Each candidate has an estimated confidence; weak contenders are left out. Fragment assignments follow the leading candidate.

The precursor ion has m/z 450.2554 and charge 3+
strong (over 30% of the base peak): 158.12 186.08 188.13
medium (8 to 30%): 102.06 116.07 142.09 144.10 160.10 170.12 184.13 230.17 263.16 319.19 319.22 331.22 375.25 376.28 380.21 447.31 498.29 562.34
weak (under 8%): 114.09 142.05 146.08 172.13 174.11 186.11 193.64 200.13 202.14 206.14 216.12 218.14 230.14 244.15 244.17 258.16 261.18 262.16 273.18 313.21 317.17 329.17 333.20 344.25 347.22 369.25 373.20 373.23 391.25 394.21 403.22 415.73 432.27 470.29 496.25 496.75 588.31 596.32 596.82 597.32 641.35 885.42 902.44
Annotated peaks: 376.28 = y1, 447.31 = y2, 562.34 = y3, 193.64 = b1++, 258.16 = b2++, 394.21 = b4++, 902.44 = b5, 498.29 = b2-NH3, 641.35 = b3-NH3, 885.42 = b5-NH3, 102.06 = Imm-E, 230.17 = intact tag
Possible peptides:
- (+229.16)-REE(+14.02)EDAK(+229.16) (35%)
Neutral mass: 1347.744 Da

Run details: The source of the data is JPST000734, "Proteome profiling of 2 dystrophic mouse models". Sample source (organism): Mus musculus. The sample: strain: C57BL/6 background; material: tibialis anterior muscle; health: mixed: healthy and Duchenne muscular dystrophy models; time: 80 weeks of age; multiplexed genotypes: wild type, mdx, mdx52 (3 mice each); fraction: IEF fraction 58. The digesting enzyme was trypsin. Instrument = Q Exactive; fragmentation = HCD.